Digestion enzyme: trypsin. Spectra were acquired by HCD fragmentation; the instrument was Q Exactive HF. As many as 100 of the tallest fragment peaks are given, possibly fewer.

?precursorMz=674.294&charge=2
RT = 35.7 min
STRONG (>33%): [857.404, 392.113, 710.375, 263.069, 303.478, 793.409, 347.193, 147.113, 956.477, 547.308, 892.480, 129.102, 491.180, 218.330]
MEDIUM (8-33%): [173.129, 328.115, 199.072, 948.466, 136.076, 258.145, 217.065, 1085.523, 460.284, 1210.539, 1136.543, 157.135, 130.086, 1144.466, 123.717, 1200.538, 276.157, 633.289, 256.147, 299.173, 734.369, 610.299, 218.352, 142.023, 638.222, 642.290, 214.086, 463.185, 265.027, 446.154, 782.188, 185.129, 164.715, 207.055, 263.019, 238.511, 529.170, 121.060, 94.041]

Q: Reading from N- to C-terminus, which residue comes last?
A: K, that is, lysine.

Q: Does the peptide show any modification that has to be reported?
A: Yes, specifically oxidation on M1 and oxidation on M5.

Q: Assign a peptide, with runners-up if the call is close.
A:
- M[+15.9949]DEVM[+15.9949]YSIAEK [99%]

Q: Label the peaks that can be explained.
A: y1 +K at 147.11, y2 +E at 276.16, y3 +A at 347.19, y4 +I at 460.28, y5 +S at 547.31, y6 +Y at 710.38, y7 +M[+15.9949] at 857.40, y8 +V at 956.48, y9 +E at 1085.52, y10 +D at 1200.54, b2 +M[+15.9949]D at 263.07, b3 +E at 392.11, b4 +V at 491.18, b5 +M[+15.9949] at 638.22, y1-H2O at 129.10, y1-NH3 at 130.09, y2-H2O at 258.15, y7-CH4SO at 793.41, y8-CH4SO at 892.48, y10-CH4SO at 1136.54, b2-CH4SO at 199.07, b3-CH4SO at 328.12, a4 at 463.19, internal IA-CO at 157.14, internal IA at 185.13, imm Y at 136.08

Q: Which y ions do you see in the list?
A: y1, y2, y3, y4, y5, y6, y7, y8, y9 and y10.

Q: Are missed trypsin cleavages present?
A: None present.